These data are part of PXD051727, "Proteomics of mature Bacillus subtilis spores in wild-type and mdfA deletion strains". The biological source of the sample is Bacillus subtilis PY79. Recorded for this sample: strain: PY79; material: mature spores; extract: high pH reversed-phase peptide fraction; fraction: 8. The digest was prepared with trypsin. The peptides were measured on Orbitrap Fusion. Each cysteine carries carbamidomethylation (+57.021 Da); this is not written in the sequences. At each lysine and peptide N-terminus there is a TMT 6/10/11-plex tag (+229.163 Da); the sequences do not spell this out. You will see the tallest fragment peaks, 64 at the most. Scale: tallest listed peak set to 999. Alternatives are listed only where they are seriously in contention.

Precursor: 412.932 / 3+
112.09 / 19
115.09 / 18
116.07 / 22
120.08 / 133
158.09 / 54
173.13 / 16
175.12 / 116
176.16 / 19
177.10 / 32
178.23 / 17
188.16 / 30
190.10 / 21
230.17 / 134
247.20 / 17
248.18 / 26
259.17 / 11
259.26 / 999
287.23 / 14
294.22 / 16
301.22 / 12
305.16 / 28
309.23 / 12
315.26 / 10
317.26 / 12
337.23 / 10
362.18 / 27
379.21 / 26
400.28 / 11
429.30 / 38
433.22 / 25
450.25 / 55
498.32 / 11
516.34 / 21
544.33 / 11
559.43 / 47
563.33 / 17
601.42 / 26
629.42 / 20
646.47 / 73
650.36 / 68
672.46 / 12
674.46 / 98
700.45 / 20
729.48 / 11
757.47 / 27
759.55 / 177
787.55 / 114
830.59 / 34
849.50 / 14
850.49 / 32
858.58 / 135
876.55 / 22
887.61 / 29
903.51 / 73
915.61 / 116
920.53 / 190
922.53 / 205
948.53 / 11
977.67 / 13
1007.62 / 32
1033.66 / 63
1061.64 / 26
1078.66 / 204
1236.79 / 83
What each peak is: {"112.09": "R-NH3 immonium", "120.08": "F immonium", "158.09": "y1-NH3", "175.12": "y1", "230.17": "whole tag", "294.22": "b1²⁺", "305.16": "y2-NH3", "362.18": "y3-NH3", "379.21": "y3", "433.22": "y4-NH3", "450.25": "y4", "559.43": "a1", "563.33": "y5", "646.47": "a2", "650.36": "y6", "674.46": "b2", "759.55": "a3", "787.55": "b3", "830.59": "a4", "858.58": "b4", "887.61": "a5", "915.61": "b5", "1236.79": "precursor"}
Candidates, best first: {"KSIAGFR": "confident"}
Chemical formula: C51[13C]8H99N13[15N]2O13; Cleavages seen: 6 of 6; Source protein: Large ribosomal subunit protein uL5 (rplE, P12877); Position in protein: 72-78; Order not shown by the fragments: none